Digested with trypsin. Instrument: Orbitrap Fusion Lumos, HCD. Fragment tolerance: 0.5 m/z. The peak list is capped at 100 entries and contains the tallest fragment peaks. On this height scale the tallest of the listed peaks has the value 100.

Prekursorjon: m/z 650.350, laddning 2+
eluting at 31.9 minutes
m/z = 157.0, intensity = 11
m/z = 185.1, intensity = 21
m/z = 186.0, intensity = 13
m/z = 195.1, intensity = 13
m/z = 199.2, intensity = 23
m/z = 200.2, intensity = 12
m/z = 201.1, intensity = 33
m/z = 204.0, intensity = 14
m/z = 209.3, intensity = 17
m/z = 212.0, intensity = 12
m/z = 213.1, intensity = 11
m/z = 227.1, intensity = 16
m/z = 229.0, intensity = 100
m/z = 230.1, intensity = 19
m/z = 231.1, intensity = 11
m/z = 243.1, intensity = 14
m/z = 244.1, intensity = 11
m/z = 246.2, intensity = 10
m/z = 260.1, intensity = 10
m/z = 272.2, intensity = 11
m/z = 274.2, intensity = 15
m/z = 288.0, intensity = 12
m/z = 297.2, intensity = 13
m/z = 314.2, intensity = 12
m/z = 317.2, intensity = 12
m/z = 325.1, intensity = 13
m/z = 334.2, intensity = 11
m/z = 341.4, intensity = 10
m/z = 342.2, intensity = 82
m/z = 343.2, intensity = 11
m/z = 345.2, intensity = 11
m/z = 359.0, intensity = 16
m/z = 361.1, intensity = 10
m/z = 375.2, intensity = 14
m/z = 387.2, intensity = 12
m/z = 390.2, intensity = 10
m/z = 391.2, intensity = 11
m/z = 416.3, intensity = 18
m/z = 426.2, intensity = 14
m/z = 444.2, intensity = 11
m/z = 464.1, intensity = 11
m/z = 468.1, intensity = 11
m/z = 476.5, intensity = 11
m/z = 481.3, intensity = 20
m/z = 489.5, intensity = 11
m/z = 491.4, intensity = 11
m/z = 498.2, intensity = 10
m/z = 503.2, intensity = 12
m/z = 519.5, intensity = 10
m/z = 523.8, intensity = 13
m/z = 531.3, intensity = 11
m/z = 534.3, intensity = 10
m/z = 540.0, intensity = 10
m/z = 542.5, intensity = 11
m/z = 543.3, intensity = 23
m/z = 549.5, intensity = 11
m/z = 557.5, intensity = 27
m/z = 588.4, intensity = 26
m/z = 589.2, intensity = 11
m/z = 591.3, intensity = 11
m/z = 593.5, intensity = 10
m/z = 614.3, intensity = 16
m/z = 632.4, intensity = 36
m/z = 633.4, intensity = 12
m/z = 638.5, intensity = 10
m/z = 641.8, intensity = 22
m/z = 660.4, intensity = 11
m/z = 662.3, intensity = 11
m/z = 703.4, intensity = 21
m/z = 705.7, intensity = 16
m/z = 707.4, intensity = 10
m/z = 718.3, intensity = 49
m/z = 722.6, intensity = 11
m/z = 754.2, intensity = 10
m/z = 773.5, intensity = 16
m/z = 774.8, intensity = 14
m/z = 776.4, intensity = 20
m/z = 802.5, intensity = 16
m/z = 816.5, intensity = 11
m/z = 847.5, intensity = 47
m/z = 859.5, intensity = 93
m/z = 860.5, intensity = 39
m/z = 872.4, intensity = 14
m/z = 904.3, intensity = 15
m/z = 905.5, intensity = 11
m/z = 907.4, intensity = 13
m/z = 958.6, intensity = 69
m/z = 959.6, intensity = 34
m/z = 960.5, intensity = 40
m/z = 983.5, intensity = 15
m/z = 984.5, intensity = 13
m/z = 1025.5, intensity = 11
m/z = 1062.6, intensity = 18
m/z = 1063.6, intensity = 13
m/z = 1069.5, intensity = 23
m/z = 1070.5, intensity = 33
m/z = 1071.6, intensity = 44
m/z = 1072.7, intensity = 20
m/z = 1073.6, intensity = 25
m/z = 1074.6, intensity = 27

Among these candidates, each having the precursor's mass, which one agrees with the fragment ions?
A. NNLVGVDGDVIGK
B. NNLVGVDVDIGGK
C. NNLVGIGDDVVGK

A - NNLVGVDGDVIGK. Matched b and y ions by option: 15 for A, 12 for B and 12 for C.

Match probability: 99%
Assigned peaks: 201.1 [a2], 212.0 [b2-NH3], 229.0 [b2], 314.2 [a3], 317.2 [y3], 325.1 [b3-NH3], 342.2 [b3], 416.3 [y4], 481.3 [b5-NH3], 498.2 [b5], 531.3 [y5], 588.4 [y6], 589.2 [y6 13C], 593.5 [y12++], 703.4 [y7], 802.5 [y8], 859.5 [y9], 860.5 [y9 13C], 958.6 [y10], 959.6 [y10 13C], 983.5 [b10], 1071.6 [y11], 1072.7 [y11 13C]